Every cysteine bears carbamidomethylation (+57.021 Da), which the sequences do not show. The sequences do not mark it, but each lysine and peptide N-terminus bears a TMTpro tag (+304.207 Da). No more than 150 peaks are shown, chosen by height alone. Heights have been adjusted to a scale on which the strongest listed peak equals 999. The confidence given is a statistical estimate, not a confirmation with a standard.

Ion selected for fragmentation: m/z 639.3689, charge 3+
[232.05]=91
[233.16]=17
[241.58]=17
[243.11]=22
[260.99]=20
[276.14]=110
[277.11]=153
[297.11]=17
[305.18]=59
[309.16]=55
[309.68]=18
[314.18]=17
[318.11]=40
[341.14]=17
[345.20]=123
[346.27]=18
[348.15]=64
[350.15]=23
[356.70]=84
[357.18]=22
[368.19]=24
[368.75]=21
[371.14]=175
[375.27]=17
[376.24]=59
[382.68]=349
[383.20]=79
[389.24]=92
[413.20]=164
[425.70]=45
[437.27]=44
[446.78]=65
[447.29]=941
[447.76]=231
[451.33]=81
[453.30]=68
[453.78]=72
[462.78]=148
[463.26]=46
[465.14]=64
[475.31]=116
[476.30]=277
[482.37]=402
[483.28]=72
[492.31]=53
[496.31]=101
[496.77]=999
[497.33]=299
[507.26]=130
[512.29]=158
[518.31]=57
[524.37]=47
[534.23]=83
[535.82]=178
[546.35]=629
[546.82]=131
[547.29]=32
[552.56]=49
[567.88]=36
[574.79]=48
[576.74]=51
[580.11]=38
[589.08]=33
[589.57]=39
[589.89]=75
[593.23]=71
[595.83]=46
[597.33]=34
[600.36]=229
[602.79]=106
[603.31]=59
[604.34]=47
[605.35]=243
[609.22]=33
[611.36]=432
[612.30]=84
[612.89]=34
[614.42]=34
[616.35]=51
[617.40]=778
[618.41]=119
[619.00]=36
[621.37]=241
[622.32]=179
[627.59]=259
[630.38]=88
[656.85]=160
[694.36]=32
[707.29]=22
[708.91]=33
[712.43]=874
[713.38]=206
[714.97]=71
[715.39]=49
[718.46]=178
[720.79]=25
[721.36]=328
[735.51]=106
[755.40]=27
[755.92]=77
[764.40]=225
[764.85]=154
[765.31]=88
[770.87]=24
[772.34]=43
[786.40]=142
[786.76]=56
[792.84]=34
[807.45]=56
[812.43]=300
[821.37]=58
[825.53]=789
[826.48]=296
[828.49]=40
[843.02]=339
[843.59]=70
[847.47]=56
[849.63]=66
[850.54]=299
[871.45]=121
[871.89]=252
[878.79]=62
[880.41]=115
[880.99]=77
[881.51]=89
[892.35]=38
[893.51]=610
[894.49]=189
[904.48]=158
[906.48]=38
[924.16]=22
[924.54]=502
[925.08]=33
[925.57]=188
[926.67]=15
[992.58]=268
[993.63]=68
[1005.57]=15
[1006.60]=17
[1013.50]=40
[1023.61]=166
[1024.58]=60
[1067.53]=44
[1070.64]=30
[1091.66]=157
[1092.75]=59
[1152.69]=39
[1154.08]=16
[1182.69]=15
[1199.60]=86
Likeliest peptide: AVAAFEVVLTEHLGR, high, 99%
Bond coverage: 13 of 14 | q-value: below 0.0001 | Organism: Streptomyces formicae | Observed mass: 1915.085 Da | Order not fixed by the main ion series: none
Peak identities: 496.77 b7++ | 447.29 a2 | 712.43 y6 | 825.53 y7 | 617.40 b4 | 893.51 b6 | 924.54 y8 | 611.36 y5 | 482.37 y4 | 843.02 b13++ | 721.36 y13++ | 826.48 y7 13C | 992.58 b7 | 764.40 b5 | 713.38 y6 13C | 894.49 b6 13C | 1023.61 y9 | 413.20 y7++ | 512.29 y9++ | 1091.66 b8 | 462.78 y8++ | 786.40 b12++ | 546.82 b8++ | 345.20 y3 | 871.45 b14++ | 618.41 b4 13C | 475.31 b2 | 276.14 y7+++ | 602.79 b9++ | 232.05 y2 | 356.70 y6++ | 612.30 y5 13C | 483.28 y4 13C | 993.63 b7 13C | 1024.58 y9 13C | 376.24 b1 | 1092.75 b8 13C | 1152.69 y10 | 694.36 y6-H2O

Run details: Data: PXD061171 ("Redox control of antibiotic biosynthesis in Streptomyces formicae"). The origin of the sample is Streptomyces formicae. Experimental condition: material: whole-cell biomass; medium: SFM agar; time: 5 days growth. The enzyme used for digestion was trypsin. The instrument in this experiment was Orbitrap Eclipse; ions were fragmented by CID. Low-resolution MS/MS; allow 0.5 m/z on fragment masses.